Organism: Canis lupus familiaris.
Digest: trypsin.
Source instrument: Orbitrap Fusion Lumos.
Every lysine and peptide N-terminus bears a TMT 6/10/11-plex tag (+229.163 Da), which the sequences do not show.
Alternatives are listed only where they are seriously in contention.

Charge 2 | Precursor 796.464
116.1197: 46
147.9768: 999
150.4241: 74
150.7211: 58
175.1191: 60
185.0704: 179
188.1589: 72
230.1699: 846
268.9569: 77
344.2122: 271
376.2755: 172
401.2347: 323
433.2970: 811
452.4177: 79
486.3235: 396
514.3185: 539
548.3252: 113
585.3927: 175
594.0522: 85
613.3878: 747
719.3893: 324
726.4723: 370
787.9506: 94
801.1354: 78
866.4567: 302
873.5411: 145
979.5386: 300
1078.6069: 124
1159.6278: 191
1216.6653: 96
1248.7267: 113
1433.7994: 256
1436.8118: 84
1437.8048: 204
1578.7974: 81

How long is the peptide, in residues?
Peptide length = 11 residues.

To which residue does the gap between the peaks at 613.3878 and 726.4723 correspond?
The spacing of 113.0845 matches leucine or isoleucine (L/I), whose residue mass is 113.0841.

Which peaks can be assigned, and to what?
376.2755 y1 +K; 433.2970 y2 +G; 548.3252 y3 +D; 719.3893 y5 +GN; 866.4567 y6 +F; 979.5386 y7 +L; 1078.6069 y8 +V; 1248.7267 y10 +GL; 344.2122 b1 +N; 401.2347 b2 +G; 514.3185 b3 +L; 613.3878 b4 +V; 726.4723 b5 +L; 873.5411 b6 +F; 1159.6278 b9 +GND; 1216.6653 b10 +G; 486.3235 a3; 585.3927 a4; 787.9506 parent-NH3^2+; 230.1699 tag ion

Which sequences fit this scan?
* NGLVLFGNDGK (99%)

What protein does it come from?
formyltetrahydrofolate dehydrogenase (ALDH1L2, A0A8C0YTD5), residues 296 to 306 (other genes whose proteins hold it: 1).

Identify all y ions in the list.
y1, y2, y3, y5, y6, y7, y8 and y10.